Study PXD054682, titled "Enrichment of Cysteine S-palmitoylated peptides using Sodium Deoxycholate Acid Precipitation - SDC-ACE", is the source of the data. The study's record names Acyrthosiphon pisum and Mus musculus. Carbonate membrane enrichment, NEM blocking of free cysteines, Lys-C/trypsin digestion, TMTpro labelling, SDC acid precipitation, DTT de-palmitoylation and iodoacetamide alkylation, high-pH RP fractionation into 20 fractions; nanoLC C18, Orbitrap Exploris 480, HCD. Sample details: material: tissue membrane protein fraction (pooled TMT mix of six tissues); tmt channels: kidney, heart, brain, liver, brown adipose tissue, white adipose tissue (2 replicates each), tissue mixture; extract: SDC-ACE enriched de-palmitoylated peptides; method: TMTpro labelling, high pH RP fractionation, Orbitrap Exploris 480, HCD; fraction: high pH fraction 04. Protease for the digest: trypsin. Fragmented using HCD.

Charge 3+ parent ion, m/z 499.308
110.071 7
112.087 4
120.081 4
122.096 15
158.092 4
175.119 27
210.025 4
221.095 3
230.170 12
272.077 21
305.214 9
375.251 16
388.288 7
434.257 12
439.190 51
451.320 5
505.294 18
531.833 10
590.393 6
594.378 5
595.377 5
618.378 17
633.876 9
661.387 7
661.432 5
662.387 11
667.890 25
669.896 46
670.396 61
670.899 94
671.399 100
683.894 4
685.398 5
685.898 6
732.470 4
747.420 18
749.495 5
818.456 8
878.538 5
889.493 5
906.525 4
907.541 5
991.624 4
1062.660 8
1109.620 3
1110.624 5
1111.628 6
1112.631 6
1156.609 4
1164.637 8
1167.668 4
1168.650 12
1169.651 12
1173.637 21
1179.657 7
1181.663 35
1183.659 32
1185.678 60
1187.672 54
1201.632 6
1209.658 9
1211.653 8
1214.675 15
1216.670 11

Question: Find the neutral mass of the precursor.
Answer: (m/z − 1.00728) × 3 = 1494.902 Da.

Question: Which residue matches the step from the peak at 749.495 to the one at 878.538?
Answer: Peak-to-peak difference 129.043; matches glutamate (E), residue mass 129.043.

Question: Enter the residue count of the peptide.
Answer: Its length is 8 residues.

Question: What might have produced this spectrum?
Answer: [TMTpro]-EALEAAK[TMTpro]R, 0.99

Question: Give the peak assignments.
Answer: 175.119 = y1; 747.420 = b4; 505.294 = b2; 618.378 = b3; 375.251 = y4++; 434.257 = b1; 531.833 = y7++; 305.214 = cleaved tag; 1062.660 = y7; 818.456 = b5; 889.493 = b6; 878.538 = y5; 661.432 = y3-NH3; 749.495 = y4; 732.470 = y4-NH3; 112.087 = Imm-R-NH3; 991.624 = y6; 158.092 = y1-NH3

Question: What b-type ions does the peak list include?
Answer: b1, b2, b3, b4, b5 and b6.

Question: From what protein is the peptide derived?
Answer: Succinate--CoA ligase [GDP-forming] subunit beta, mitochondrial (Suclg2, Q9Z2I8, Mus musculus), residues 68 to 75.

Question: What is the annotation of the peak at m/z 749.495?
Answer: For m/z 749.495, the assignment is y4: the last 4 residues (AAKR), charge 1+.

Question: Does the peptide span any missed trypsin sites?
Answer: Missed cleavage count: 1; located after K7.